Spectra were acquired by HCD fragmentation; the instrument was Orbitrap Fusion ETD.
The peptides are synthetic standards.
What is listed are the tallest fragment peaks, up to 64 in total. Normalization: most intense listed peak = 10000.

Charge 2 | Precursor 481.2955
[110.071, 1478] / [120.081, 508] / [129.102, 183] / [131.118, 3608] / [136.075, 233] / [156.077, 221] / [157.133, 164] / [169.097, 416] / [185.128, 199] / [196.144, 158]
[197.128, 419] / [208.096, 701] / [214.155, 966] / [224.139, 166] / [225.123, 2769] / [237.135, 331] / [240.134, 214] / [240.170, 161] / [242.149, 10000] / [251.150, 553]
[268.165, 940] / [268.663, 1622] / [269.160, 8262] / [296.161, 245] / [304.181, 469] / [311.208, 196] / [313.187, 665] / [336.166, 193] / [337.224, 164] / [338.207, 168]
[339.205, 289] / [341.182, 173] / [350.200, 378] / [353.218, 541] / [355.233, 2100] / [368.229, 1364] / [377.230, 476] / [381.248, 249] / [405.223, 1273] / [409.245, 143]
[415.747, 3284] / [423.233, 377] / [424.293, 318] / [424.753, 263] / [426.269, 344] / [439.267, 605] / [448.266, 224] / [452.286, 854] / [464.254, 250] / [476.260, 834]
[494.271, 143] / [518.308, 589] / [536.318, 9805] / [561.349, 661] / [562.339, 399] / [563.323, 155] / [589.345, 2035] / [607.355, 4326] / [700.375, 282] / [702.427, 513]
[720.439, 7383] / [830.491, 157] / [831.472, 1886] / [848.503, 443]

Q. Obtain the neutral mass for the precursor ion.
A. 960.576 Da, the result of (m/z minus 1.00728) times 2.

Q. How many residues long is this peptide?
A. 9 residues in total.

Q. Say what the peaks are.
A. y2 269.160, y3 368.229, y4 439.267, y5 536.318, y5^2+ 268.663, y6 607.355, y6^2+ 304.181, y7 720.439, y8 848.503, y8^2+ 424.753, b2 242.149, b3 355.233, b4 426.269, b8 830.491, b8^2+ 415.747, y2-H2O 251.150, y8-NH3 831.472, b2-H2O 224.139, b2-NH3 225.123, b3-H2O 337.224, b3-NH3 338.207, b4-NH3 409.245, a2 214.155, internal LA-CO 157.133, internal AP 169.097, internal LA 185.128, internal VH 237.135, internal APA 240.134, internal PAV 268.165, internal QLA 313.187, internal APAV 339.205, internal LAPA 353.218, internal PAVH 405.223, imm H 110.071

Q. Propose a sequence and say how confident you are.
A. IQLAPAVHL - confident

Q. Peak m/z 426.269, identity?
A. The annotation at m/z 426.269 is b4, which stands for the first 4 residues (IQLA), charge 1+.

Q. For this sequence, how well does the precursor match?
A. Error +0.8 ppm vs. calculated m/z 481.2951.

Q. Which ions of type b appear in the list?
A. b2, b3, b4 and b8.